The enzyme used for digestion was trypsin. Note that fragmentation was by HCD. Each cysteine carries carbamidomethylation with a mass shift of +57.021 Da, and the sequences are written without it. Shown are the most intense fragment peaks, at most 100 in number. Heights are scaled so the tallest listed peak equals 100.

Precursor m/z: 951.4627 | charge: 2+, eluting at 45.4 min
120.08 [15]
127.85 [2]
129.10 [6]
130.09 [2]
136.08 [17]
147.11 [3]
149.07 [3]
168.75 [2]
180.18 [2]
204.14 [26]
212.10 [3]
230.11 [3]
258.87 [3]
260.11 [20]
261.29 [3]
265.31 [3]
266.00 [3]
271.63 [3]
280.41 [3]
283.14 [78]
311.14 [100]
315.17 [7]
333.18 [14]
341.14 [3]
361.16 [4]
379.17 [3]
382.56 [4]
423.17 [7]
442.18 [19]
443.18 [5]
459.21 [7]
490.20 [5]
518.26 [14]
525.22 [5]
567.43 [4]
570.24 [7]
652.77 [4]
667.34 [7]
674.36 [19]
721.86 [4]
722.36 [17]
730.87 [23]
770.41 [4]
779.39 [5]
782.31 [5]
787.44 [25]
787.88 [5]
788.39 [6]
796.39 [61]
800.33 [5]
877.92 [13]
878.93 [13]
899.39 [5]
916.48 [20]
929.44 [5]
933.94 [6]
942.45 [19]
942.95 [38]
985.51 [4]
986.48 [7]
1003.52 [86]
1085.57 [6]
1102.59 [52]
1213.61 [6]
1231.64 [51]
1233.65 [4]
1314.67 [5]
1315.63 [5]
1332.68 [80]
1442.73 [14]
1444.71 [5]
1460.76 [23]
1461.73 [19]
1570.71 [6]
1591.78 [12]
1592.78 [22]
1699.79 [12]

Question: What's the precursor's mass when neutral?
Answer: With 1.00728 as the proton mass, (m/z − 1.00728) × 2 = 1900.911 Da.

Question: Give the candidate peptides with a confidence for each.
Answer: {"FYMQTEVSELRGQEGK": "99%"}

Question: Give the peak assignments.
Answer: 120.08 immonium F, 129.10 y1-H2O+, 130.09 y1-NH3+, 136.08 immonium Y, 147.11 y1+, 204.14 y2+, 212.10 int QT-H2O, 230.11 int QT, 260.11 int MQ, 283.14 a2+, 311.14 b2+, 315.17 y3-H2O+, 333.18 y3+, 423.17 int YMQ, 442.18 b3+, 490.20 int MQTE, 518.26 y5+, 570.24 b4+, 674.36 y6+, 721.86 y13-H2O++, 722.36 y13-NH3++, 730.87 y13++, 770.41 y7-NH3+, 782.31 b6-H2O+, 787.44 y7+, 787.88 y14-NH3++, 788.39 y14-NH3++ isotope, 796.39 y14++, 800.33 b6+, 877.92 y15++, 899.39 b7+, 916.48 y8+, 942.45 precursor-H2O++, 942.95 precursor-NH3++, 985.51 y9-H2O+, 986.48 y9-NH3+, 1003.52 y9+, 1085.57 y10-NH3+, 1102.59 y10+, 1213.61 y11-H2O+, 1231.64 y11+, 1314.67 y12-H2O+, 1315.63 y12-NH3+, 1332.68 y12+, 1442.73 y13-H2O+, 1460.76 y13+, 1591.78 y14+, 1592.78 y14+ isotope

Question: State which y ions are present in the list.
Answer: y1, y2, y3, y5, y6, y7, y8, y9, y10, y11, y12, y13, y14 and y15.

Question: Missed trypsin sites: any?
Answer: The peptide has 1, after R11.